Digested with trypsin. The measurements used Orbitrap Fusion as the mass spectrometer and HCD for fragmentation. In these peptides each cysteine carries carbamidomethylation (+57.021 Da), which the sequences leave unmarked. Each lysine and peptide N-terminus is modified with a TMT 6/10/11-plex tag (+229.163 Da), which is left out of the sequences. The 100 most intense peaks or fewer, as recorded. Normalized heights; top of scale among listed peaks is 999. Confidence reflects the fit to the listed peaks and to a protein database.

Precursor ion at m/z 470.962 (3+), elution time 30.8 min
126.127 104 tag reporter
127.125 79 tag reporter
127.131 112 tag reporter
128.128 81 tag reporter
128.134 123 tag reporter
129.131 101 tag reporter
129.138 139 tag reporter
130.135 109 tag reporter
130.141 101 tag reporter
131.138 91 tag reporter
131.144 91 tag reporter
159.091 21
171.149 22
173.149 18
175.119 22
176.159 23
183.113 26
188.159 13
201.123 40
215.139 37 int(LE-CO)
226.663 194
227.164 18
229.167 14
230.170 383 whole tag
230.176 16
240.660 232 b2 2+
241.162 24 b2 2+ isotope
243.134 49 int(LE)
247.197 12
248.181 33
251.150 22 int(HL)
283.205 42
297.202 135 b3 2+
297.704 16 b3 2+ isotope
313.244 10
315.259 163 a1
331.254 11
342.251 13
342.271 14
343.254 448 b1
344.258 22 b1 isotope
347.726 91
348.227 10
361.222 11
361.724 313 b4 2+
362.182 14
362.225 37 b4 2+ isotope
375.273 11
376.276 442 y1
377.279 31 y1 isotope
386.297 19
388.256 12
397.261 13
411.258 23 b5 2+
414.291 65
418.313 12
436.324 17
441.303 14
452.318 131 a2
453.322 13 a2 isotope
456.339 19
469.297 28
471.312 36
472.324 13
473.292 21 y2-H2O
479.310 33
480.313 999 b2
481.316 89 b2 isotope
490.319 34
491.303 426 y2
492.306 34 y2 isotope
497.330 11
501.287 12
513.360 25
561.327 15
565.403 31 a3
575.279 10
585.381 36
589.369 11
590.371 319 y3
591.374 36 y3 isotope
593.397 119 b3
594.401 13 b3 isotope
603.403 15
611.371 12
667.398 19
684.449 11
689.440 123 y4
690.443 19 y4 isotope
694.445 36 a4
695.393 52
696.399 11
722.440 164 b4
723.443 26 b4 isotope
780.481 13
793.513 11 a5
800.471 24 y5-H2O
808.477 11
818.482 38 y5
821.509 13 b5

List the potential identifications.
IHLEVVDK [0.99]

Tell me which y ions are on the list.
y1, y2, y3, y4 and y5.